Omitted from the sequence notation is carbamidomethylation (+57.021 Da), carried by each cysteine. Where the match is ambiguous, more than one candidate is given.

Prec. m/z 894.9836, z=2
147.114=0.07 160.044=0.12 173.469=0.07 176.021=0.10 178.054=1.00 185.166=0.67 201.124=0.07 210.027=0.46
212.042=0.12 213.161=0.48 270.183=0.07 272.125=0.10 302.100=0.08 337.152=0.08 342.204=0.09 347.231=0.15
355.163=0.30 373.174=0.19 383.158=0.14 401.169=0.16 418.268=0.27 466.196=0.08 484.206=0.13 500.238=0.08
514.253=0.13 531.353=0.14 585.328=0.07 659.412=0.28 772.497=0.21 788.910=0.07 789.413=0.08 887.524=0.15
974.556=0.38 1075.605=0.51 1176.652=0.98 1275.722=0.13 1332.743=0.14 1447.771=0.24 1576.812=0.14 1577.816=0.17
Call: IVEN[Deamidated]GVTTSDLGAIASLK
ID confidence: 0.99
Modified residues: deamidation on N4
Elemental formula: C77H133N19O29
Error: +0.6 ppm
Share of listed intensity explained: 68%
Backbone bonds with an ion: 14 of 17
Species: Kuenenia stuttgartiensis
Order not fixed by the main ion series: I1-V2, G12-A13, S16-L17
Peak labels:
- 147.114: y1
- 185.166: a2
- 201.124: internal-VT
- 213.161: b2
- 272.125: internal-N[Deamidated]GV
- 302.100: internal-EN[Deamidated]G
- 342.204: b3
- 347.231: y3
- 373.174: internal-N[Deamidated]GVT
- 401.169: internal-VEN[Deamidated]G
- 418.268: y4
- 514.253: b5
- 531.353: y5
- 659.412: y7
- 772.497: y8
- 788.910: y16^2
- 789.413: y16^2 iso1
- 887.524: y9
- 974.556: y10
- 1075.605: y11
- 1176.652: y12
- 1275.722: y13
- 1332.743: y14
- 1447.771: y15
- 1576.812: y16
- 1577.816: y16 iso1

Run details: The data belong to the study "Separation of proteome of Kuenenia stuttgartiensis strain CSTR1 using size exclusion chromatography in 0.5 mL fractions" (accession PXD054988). Taxonomy: Candidatus Kuenenia stuttgartensis. Recorded for this sample: run type: fraction series; strain: CSTR1; material: cell extract; extract: size exclusion fraction F17 (0.5 mL); fraction: F17. The peptides come from proteins digested with trypsin. For these measurements the instrument was Orbitrap Fusion and fragmentation was done by HCD.